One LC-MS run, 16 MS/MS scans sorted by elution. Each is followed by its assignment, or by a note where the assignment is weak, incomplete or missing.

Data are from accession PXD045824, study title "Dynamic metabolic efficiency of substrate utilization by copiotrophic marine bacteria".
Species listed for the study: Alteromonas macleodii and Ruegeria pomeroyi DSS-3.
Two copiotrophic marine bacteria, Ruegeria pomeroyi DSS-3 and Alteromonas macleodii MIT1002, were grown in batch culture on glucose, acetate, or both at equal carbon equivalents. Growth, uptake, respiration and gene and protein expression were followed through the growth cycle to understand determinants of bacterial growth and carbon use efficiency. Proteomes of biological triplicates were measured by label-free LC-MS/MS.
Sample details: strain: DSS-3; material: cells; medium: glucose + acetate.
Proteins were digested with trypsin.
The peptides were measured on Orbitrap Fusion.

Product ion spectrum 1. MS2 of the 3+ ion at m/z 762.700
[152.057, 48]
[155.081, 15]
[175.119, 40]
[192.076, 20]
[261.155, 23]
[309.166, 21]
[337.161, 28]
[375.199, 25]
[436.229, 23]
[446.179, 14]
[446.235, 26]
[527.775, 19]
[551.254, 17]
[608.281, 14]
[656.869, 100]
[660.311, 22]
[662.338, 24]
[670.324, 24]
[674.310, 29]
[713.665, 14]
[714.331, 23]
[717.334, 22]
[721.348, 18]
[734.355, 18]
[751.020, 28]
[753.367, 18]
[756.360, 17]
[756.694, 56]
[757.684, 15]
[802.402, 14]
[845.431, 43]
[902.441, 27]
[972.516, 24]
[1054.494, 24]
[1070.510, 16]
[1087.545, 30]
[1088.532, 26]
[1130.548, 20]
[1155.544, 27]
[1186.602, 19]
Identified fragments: nothing assigned
Hits: no confident match

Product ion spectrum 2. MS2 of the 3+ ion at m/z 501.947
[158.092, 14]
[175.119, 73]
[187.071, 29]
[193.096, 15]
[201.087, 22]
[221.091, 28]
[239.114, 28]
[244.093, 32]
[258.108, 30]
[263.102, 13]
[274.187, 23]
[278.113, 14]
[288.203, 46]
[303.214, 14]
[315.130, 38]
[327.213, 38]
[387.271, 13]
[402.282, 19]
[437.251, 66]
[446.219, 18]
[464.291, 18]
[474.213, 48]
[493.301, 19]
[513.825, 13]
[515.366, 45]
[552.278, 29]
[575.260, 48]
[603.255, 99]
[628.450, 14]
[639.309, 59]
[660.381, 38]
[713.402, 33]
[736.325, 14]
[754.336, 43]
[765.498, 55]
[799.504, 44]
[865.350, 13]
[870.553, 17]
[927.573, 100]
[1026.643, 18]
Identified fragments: nothing assigned
Hits: no peptide assigned
Seems to contain ions of: RMGEEFDSDYVR (3+), giving 175.119 (y1); 274.187 (y2); 437.251 (y3); 474.213 (b4); 552.278 (y4); 603.255 (b5); 639.309 (y5); 754.336 (y6); 865.350 (b7)

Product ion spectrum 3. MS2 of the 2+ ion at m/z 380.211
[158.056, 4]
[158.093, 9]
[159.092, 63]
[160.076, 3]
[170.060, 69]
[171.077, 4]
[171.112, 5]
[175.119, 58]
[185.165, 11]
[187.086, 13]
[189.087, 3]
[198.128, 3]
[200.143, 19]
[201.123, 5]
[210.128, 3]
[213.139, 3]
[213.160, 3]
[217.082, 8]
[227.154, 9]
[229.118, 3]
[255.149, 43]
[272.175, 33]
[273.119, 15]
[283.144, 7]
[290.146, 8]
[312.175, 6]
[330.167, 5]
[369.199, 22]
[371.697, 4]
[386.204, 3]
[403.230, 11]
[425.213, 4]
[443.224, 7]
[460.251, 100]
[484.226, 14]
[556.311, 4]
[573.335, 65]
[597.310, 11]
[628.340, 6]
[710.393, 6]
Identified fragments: nothing assigned
Hits: unassigned

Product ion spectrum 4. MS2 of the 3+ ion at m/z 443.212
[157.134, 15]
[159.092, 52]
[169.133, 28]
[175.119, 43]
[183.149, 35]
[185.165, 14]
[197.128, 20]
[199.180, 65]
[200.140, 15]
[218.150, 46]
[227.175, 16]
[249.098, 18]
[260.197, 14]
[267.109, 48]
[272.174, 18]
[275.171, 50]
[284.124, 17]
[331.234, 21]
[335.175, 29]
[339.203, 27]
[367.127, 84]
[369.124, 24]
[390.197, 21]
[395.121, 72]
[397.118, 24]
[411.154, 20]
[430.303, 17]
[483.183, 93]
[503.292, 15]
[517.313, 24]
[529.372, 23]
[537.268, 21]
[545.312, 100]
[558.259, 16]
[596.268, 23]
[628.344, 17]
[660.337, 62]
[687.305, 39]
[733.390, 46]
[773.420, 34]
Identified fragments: nothing assigned
Hits: not identified

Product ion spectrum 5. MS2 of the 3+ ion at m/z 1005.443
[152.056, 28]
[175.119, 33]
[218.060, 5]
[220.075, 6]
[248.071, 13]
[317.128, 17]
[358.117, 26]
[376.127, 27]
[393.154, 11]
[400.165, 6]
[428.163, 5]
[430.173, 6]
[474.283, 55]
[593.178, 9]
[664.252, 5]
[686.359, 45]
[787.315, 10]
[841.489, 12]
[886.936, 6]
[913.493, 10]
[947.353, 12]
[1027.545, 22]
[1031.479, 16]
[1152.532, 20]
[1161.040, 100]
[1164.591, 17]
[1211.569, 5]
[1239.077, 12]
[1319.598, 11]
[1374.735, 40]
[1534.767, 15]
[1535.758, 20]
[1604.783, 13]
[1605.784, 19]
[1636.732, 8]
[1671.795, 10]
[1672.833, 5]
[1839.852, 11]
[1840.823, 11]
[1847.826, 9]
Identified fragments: nothing assigned
Hits: unassigned

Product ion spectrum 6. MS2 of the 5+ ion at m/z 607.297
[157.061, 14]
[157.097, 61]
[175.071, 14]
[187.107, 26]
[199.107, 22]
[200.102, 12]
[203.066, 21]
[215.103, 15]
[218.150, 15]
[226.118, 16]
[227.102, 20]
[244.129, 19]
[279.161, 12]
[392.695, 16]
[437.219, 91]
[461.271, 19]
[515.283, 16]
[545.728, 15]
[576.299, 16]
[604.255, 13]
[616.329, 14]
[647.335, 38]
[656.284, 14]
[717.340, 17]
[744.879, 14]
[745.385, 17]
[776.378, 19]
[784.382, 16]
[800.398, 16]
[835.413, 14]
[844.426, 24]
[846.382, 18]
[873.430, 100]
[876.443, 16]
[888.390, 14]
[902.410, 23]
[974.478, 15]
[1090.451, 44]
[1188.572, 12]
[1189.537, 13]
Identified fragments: nothing assigned
Hits: not identified

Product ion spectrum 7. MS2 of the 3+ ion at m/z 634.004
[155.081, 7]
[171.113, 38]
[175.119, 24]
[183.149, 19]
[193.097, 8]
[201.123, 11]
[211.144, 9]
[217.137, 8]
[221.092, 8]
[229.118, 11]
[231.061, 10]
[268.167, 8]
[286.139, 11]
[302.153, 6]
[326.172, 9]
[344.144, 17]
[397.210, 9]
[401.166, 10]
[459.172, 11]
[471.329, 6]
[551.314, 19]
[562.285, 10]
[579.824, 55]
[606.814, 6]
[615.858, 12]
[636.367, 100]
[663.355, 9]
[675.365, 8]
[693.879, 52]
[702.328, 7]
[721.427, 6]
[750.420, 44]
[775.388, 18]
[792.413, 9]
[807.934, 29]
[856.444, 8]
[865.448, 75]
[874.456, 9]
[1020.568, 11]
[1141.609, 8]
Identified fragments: nothing assigned
Hits: none found

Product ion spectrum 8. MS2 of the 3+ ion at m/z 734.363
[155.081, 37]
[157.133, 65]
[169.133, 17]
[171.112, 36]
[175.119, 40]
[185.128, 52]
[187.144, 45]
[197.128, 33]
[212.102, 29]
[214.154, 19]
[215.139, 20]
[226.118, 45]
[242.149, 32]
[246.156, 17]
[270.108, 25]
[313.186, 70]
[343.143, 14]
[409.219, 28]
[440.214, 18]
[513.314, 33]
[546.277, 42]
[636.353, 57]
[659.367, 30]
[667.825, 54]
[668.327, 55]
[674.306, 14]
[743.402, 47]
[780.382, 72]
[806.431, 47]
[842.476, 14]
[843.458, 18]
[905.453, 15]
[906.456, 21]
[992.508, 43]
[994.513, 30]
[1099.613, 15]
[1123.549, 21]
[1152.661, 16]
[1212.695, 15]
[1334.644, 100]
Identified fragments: nothing assigned
Hits: not identified
Seems to contain ions of: ALQLTDPGAPNMWFLHYAR (3+), giving 175.119 (y1); 185.128 (b2); 246.156 (y2); 313.186 (b3); 409.219 (y3); 546.277 (y4); 659.367 (y5); 806.431 (y6); 992.508 (y7); 1123.549 (y8); 1334.644 (y10)

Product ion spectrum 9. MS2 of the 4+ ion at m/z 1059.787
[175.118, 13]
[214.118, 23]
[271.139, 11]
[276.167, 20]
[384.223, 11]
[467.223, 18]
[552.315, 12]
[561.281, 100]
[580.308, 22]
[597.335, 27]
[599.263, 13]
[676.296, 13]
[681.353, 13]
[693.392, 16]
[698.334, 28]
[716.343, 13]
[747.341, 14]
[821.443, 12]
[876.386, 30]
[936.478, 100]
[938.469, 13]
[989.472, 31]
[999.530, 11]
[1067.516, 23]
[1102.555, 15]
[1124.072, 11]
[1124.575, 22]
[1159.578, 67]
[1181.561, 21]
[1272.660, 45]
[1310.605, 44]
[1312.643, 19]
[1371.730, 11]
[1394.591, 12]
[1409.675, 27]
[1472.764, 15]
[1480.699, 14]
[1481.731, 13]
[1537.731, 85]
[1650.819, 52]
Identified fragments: nothing assigned
Hits: unassigned

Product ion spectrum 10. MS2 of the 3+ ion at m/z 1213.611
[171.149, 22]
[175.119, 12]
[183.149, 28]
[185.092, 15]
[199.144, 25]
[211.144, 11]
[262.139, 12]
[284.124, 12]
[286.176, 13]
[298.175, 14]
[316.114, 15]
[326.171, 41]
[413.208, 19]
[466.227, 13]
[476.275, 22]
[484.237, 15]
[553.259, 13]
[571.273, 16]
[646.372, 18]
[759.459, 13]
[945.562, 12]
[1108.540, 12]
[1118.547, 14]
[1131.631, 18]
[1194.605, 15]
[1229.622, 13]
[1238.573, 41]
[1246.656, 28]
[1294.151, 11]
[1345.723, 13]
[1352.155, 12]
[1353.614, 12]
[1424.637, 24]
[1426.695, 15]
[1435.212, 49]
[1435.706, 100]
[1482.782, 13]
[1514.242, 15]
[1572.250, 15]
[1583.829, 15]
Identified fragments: nothing assigned
Hits: unidentified
Seems to contain ions of: VVSPIDGTPADEAGIEAGDFITHVDGESVLGLTLDK (3+), giving 199.144 (b2); 262.139 (y2); 286.176 (b3); 476.275 (y4); 759.459 (y7); 945.562 (y9); 1131.631 (y11); 1246.656 (y12); 1345.723 (y13); 1482.782 (y14); 1583.829 (y15)

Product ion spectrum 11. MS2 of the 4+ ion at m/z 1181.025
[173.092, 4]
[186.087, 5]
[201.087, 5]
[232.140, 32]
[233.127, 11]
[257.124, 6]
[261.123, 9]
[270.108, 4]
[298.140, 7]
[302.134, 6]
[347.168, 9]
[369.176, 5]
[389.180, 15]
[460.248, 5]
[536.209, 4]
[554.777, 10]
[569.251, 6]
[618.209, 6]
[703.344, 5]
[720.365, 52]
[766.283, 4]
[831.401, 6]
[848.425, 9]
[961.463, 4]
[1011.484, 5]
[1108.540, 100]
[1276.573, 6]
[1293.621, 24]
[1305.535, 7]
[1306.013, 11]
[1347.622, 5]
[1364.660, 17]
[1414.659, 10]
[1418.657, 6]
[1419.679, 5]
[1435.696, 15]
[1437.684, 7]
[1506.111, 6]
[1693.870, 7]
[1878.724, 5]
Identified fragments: nothing assigned
Hits: none found

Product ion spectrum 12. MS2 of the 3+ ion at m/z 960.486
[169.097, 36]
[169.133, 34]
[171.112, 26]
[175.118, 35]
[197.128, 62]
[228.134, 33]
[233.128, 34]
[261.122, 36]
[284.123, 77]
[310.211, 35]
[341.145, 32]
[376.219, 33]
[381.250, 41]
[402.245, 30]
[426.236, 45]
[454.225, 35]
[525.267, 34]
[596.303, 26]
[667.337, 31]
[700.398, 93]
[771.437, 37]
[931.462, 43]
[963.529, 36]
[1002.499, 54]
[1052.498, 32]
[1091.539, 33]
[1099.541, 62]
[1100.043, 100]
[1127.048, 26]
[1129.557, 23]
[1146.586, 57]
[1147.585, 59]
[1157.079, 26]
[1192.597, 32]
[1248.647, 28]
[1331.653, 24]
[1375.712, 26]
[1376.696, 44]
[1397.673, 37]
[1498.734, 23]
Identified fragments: nothing assigned
Hits: no confident match

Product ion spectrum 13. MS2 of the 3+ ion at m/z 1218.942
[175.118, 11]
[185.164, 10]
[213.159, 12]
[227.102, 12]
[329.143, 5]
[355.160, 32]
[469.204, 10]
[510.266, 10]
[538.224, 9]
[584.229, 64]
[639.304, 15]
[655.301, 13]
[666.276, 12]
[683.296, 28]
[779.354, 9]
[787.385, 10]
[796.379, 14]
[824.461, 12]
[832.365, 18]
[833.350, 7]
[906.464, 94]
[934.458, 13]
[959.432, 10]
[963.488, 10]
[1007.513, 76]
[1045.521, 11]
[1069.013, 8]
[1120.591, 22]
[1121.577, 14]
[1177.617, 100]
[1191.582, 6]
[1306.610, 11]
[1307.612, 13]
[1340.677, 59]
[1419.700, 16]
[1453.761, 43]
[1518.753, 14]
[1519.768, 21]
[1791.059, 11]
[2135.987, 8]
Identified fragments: nothing assigned
Hits: none found
Seems to contain ions of: VIFDPAGSFWADIVPEQNDVLYGITPAVETAYR (3+), giving 175.118 (y1); 213.159 (b2); 510.266 (y4); 906.464 (y8); 1007.513 (y9); 1177.617 (y11); 1191.582 (b11); 1306.610 (b12); 1340.677 (y12); 1419.700 (b13); 1453.761 (y13); 1518.753 (b14)

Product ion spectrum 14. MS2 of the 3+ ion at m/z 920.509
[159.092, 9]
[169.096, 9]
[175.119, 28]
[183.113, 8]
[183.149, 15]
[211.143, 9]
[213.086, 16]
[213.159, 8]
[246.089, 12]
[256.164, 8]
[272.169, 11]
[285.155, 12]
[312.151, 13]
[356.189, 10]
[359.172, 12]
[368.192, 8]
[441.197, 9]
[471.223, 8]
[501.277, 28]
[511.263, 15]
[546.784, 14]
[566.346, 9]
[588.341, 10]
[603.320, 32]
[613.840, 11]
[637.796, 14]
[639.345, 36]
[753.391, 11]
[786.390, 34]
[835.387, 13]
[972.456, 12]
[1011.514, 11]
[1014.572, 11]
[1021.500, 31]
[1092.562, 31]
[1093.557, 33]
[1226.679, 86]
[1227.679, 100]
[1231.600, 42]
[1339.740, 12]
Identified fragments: nothing assigned
Hits: unassigned

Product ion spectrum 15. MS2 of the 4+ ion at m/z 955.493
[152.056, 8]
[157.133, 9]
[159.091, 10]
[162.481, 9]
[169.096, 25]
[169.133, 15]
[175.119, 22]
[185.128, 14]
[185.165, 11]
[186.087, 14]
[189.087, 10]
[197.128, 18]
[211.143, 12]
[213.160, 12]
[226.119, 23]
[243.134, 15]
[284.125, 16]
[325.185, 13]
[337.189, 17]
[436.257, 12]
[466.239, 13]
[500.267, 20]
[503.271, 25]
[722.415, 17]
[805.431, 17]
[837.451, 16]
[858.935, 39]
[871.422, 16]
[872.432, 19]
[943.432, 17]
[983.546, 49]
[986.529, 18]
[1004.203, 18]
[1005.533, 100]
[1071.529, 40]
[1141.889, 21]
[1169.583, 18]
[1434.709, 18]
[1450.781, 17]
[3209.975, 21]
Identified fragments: nothing assigned
Hits: no confident match

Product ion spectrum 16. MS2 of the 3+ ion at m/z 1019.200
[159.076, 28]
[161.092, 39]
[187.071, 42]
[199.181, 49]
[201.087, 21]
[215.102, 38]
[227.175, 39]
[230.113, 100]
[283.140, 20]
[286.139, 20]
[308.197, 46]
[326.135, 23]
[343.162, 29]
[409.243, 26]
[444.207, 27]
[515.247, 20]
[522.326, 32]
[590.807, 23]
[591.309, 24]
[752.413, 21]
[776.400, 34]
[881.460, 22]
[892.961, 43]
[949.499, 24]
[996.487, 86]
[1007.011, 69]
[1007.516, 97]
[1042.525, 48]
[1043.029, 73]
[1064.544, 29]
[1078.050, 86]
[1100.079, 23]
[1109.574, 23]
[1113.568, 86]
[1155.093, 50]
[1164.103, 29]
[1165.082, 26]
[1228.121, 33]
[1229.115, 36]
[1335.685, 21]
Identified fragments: 161.092 (y2); 199.181 (a2); 227.175 (b2)
Hits:
1) LLPPLTLTEEDIAEAFTRLDAAATQVDAA	60%